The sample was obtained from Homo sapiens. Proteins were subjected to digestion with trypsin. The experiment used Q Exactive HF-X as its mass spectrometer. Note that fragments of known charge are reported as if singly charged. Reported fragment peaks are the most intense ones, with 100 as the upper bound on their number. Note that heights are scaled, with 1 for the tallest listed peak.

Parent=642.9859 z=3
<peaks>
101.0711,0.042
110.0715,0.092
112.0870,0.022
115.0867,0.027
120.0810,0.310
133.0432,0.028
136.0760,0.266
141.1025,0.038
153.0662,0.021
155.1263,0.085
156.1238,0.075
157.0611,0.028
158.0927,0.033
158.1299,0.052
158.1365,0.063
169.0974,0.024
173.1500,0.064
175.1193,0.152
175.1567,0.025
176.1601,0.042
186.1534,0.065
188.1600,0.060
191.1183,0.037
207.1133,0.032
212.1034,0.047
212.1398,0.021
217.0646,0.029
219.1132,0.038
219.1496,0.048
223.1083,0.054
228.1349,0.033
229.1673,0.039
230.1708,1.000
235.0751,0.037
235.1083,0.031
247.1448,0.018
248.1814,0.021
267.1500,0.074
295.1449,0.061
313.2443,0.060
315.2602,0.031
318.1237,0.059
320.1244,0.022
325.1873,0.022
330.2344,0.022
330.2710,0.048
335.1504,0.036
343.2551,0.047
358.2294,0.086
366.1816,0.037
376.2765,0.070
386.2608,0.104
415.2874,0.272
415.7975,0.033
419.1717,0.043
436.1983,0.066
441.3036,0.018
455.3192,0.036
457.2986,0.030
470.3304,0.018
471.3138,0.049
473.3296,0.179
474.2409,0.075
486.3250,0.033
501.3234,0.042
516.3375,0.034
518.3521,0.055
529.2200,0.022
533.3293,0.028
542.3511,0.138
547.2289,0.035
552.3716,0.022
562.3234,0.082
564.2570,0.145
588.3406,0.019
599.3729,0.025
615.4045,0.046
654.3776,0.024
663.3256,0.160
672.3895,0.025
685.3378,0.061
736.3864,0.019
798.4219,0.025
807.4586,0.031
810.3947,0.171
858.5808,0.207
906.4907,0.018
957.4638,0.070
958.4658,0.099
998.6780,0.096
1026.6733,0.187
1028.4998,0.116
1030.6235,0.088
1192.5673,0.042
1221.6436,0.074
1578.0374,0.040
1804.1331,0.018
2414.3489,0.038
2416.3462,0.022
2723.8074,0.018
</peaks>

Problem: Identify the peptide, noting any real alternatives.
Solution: {"GK(tmt)M(ox)SSYAFFVQTC(cam)R": 0.99}

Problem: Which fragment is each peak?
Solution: y1 at 175.12 | y2 at 335.15 | y3 at 436.20 | y4 at 564.26 | y5 at 663.33 | y6 at 810.39 | y7 at 957.46 | y8 at 1028.50 | b2 at 415.29 | b3 at 562.32 | b5 at 736.39 | y1-17 at 158.09 | y2-17 at 318.12 | y3-17 at 419.17 | y4-17 at 547.23 | b5-64 at 672.39 | b7-64 at 906.49 | int. AFF at 366.18 | Q immonium at 101.07 | R-17 immonium at 112.09 | F immonium at 120.08 | C(cam) immonium at 133.04 | Y immonium at 136.08 | intact tag at 230.17

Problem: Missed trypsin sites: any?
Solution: Cleavage was missed after K2, for a total of 1.